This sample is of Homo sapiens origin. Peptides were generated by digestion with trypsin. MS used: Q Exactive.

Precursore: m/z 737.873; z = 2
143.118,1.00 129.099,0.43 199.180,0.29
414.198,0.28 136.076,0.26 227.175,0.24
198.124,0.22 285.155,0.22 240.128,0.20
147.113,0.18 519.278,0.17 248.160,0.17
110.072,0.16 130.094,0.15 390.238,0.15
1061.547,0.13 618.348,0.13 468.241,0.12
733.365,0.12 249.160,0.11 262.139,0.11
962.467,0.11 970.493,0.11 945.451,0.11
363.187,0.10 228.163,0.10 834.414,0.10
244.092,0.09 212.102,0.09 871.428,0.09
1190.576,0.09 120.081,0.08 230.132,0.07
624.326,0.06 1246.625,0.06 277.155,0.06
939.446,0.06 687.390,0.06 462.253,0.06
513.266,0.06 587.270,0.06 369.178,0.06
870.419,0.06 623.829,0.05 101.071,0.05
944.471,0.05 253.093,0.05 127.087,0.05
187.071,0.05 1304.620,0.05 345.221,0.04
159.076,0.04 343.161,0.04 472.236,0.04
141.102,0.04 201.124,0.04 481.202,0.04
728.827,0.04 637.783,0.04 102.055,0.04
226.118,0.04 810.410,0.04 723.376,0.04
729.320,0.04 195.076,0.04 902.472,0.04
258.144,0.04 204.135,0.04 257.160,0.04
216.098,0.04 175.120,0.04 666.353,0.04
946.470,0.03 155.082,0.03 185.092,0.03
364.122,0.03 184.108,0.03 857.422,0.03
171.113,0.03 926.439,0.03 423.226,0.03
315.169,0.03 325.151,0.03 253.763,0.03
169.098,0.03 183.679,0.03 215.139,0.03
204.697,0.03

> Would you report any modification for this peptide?
Yes, the peptide bears carbamidomethylation on the N-terminus.

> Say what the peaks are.
147.11 [y1], 248.16 [y2], 363.19 [y3], 462.25 [y4], 519.28 [y5], 618.35 [y6], 733.37 [y7], 834.41 [y8], 962.47 [y9], 1061.55 [y10], 1190.58 [y11], 1304.62 [y12], 171.11 [b1], 285.16 [b2], 414.20 [b3], 513.27 [b4], 944.47 [y9-H2O], 945.45 [y9-NH3], 939.45 [b8-NH3], 143.12 [a1], 257.16 [a2], 325.15 [int NEV-H2O], 343.16 [int NEV], 101.07 [immonium Q], 102.06 [immonium E]

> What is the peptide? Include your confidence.
(cam)-INEVQTDVGVDTK
Assignment confidence: very likely

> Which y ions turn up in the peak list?
y1, y2, y3, y4, y5, y6, y7, y8, y9, y10, y11 and y12.

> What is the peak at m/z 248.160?
m/z 248.160 corresponds to y2, i.e. the last 2 residues (TK), charge 1+.

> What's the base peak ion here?
The peak at m/z 143.118 is assigned to a1, which represents the first residue (I), charge 1+, minus CO.

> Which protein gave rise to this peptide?
Twinfilin-1 (TWF1, Q12792), residues 159 to 171.